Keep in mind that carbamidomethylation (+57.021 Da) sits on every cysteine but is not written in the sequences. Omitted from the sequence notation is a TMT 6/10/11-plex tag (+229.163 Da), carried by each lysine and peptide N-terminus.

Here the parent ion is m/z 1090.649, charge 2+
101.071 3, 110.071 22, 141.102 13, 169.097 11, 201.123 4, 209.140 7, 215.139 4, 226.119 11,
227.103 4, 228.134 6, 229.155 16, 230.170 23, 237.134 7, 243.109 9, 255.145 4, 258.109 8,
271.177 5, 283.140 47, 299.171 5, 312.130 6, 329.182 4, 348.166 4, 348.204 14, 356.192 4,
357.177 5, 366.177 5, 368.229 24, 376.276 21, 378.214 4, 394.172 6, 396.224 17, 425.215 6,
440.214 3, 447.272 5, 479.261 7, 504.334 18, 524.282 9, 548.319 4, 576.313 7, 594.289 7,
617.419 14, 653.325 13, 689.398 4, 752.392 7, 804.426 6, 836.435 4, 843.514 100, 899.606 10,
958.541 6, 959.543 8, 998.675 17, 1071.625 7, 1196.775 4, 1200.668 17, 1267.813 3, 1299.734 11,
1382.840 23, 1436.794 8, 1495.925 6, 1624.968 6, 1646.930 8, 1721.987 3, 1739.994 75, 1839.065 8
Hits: {"LAQKVPTADLEDVLPL": 0.99}
Monoisotopic mass: 2179.2870 Da | Intensity explained: 26% | Bond coverage: 10 of 15 | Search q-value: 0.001 | From protein: Vitamin D-binding protein (GC, P02774) | Location: 239-254 | Residues whose order the peaks leave open: L1-K4, P6-T7, P15-L16
Peak assignments:
1739.994: b12
230.170: tag ion
1382.840: b9
998.675: b5
229.155: y2
899.606: b4
1839.065: b13
1624.968: b11
1495.925: b10
1196.775: b7
1721.987: b12-H2O
101.071: Q immonium
1267.813: b8

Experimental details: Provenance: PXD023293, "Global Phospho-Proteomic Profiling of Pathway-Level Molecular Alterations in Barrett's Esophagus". Species of origin: Homo sapiens. Proteins were cut into peptides with trypsin. Run on Q Exactive HF-X. Peaks come from MaxQuant's processed lists, in which most multiply charged fragments are given as 1+.